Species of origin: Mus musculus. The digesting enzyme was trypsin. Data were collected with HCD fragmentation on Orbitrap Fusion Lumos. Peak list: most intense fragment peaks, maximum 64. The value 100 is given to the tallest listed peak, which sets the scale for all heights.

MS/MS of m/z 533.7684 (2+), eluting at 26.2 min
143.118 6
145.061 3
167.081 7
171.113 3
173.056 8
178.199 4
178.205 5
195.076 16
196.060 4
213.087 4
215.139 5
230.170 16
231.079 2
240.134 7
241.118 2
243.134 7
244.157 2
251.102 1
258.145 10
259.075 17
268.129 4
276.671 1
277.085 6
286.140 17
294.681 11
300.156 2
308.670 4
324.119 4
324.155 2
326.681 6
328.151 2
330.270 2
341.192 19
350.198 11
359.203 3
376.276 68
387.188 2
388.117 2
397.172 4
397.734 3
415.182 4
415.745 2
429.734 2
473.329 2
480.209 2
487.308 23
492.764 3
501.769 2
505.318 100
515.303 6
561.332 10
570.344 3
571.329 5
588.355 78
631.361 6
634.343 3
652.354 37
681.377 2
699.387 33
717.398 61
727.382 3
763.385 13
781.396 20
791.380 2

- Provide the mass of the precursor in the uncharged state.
  Multiplying (m/z − 1.00728) by 2 gives a neutral mass of 1065.522 Da.

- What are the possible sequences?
  DGLEM(ox)EK(tmt)
Probability: 99%

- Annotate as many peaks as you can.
  505.318: y2, 588.355: y3-CH4SO, 376.276: y1, 717.398: y4-CH4SO, 652.354: y3, 487.308: y2-H2O, 781.396: y4, 286.140: b3, 259.075: EM(ox)-H2O internal, 230.170: intact tag, 763.385: y4-H2O, 258.145: a3, 173.056: b2, 243.134: LE internal, 143.118: GL-CO internal, 277.085: EM(ox) internal, 215.139: LE-CO internal, 268.129: b3-H2O, 415.182: b4, 397.172: b4-H2O, 145.061: a2, 171.113: GL internal, 634.343: y3-H2O, 501.769: precursor-CH4SO 2+, 300.156: GLE internal, 387.188: a4